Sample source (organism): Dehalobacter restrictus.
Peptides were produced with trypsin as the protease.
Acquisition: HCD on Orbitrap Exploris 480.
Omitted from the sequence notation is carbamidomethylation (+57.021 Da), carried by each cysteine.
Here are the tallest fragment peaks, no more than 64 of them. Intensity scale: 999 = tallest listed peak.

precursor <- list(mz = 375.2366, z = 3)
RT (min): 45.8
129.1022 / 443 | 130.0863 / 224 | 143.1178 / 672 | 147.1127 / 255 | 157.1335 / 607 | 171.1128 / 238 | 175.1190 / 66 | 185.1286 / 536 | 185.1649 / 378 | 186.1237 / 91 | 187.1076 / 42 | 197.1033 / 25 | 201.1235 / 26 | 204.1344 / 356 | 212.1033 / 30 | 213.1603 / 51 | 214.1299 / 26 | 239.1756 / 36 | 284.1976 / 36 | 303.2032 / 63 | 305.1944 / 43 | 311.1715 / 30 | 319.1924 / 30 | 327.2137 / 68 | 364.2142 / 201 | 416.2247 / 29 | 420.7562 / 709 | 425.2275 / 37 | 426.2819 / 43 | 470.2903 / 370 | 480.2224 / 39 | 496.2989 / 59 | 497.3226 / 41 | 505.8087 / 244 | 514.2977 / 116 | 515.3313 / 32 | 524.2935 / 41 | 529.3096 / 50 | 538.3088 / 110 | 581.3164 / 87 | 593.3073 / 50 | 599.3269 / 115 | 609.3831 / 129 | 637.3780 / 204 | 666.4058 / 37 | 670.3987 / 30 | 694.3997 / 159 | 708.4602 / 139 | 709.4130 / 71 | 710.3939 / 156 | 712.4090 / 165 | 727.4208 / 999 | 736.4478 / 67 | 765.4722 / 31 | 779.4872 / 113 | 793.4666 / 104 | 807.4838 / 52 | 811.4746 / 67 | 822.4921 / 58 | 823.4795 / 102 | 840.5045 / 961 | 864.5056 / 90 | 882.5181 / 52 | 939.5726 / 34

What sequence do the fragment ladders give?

Precursor m/z 375.2366 at 3+ works out to 1122.688 Da neutral mass.

We read the y series from the C-terminus, starting from water plus a proton (19.018):
y1 147.1127: +128.0949 = K
y2 204.1344: +57.0217 = G
y3 303.2032: +99.0688 = V
y5 514.2977: +211.0945 = possibly N + P
y6 670.3987: +156.1010 = R
y7 727.4208: +57.0221 = G
y8 840.5045: +113.0837 = L/I
y9 939.5726: +99.0681 = V
Delta (MH+ - last y): 184.12 = possibly A + L/I

For the b series, read from the N-terminus and start from a proton (1.007):
b2 185.1286: +184.1213 = possibly A + L/I
b3 284.1976: +99.0690 = V

That gives [gap 184.1213]VLGR[gap 211.0945]VGK; these steps do not settle the rest. Mass does not tell L from I, so L stands for either.

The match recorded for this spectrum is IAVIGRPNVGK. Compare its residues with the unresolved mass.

184.1213: IA, 184.121 by calculation
211.0945: PN, 211.096 by calculation
Its calculated mass is 1122.687 Da, and the precursor gives 1122.688.

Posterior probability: 0.99
Peaks accounted for:
- 147.1127: y1
- 204.1344: y2
- 303.2032: y3
- 514.2977: y5
- 670.3987: y6
- 727.4208: y7
- 364.2142: y7^2
- 840.5045: y8
- 420.7562: y8^2
- 939.5726: y9
- 470.2903: y9^2
- 505.8087: y10^2
- 185.1286: b2
- 284.1976: b3
- 129.1022: y1-18
- 130.0863: y1-17
- 186.1237: y2-18
- 187.1076: y2-17
- 710.3939: y7-17
- 823.4795: y8-17
- 157.1335: a2
- 143.1178: internal-AV-28
- 171.1128: internal-AV
- 185.1649: internal-VI-28
- 212.1033: internal-PN
- 213.1603: internal-VI
- 214.1299: internal-GR
- 311.1715: internal-PNV
- 327.2137: internal-IGR
- 425.2275: internal-GRPN
- 426.2819: internal-VIGR